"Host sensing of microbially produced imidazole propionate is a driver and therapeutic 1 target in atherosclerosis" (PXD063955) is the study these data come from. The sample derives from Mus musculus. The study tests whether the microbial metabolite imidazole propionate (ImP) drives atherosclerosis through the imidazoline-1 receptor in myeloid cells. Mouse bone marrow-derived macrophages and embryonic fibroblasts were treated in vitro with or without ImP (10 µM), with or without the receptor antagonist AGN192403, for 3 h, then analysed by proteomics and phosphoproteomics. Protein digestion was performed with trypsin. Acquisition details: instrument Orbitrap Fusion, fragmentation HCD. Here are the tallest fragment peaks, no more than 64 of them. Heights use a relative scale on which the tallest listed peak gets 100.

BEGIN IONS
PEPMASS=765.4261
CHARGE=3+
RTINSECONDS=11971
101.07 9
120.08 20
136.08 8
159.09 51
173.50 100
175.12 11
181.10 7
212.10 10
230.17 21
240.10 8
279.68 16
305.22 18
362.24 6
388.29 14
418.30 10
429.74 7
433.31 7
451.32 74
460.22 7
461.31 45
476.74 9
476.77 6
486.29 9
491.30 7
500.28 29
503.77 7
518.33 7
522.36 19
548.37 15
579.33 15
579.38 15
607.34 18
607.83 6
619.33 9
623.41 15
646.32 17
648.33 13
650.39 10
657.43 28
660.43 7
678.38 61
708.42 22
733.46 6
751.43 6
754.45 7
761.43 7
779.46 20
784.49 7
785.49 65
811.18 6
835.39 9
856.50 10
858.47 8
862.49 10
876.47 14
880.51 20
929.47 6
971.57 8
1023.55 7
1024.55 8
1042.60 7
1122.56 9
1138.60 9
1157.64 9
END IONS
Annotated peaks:
101.07,immonium Q
159.09,immonium W
305.22,tag ion
362.24,b1
433.31,a2
451.32,y1
461.31,b2
579.38,y2
657.43,b4
708.42,y3
779.46,y4
785.49,b5
880.51,y5
971.57,b6
1042.60,b7
1157.64,b8
Candidate peptides: {"[TMTpro]-GVPVQWADGSLTAEQK[TMTpro]": 0.99}
Modifications: a TMTpro tag on the N-terminus and a TMTpro tag on K16; Mass error: +0.1 ppm; Share of listed intensity explained: 38%; Backbone bonds with an ion: 12 of 15; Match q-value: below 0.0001; From protein: Junctional cadherin 5-associated protein (Jcad, Q5DTX6); Taxon: Mus musculus; Neutral mass: 2293.256 Da; Order not fixed by the main ion series: P3-V4, G9-L11
Likely co-fragmented peptide: [TMTpro]-STGGAPTFNVTVTMTAK[TMTpro] [z=3] - y2 522.36, b4 607.34, y3 623.41, b5 678.38, y4 754.45, b7 876.47, b8 1023.55